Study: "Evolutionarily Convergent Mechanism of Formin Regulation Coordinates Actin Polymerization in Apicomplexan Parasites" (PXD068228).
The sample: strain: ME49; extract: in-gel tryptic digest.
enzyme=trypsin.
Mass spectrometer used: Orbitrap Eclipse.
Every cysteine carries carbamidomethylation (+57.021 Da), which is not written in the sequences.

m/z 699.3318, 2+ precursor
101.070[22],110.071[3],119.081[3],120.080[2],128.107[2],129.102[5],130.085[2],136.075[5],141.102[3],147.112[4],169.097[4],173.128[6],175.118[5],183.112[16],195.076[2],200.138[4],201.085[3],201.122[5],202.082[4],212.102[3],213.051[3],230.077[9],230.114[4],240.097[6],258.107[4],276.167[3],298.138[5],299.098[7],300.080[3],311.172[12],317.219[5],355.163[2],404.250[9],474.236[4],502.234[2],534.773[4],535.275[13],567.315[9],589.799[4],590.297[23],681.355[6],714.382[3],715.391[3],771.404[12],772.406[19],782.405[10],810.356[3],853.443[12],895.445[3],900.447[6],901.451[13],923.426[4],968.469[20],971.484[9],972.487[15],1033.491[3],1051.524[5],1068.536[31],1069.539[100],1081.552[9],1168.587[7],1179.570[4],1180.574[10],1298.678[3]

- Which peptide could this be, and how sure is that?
  NDSLDATLYETR
ID confidence: almost certain, 99%

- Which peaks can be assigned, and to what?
  175.118 y1
276.167 y2
681.355 y5
782.405 y6
853.443 y7
968.469 y8
1081.552 y9
1168.587 y10
230.077 b2
213.051 b2-NH3
299.098 b3-H2O
300.080 b3-NH3
202.082 a2
136.075 Imm-Y
Probably co-isolated: VTQPAEGFYSGIK (2+, m/z 698.86): y1 147.112, b2 201.122, y3 317.219, y4 404.250, y5 567.315, y6 714.382, y7 771.404, y8 900.447, y9 971.484, y10 1068.536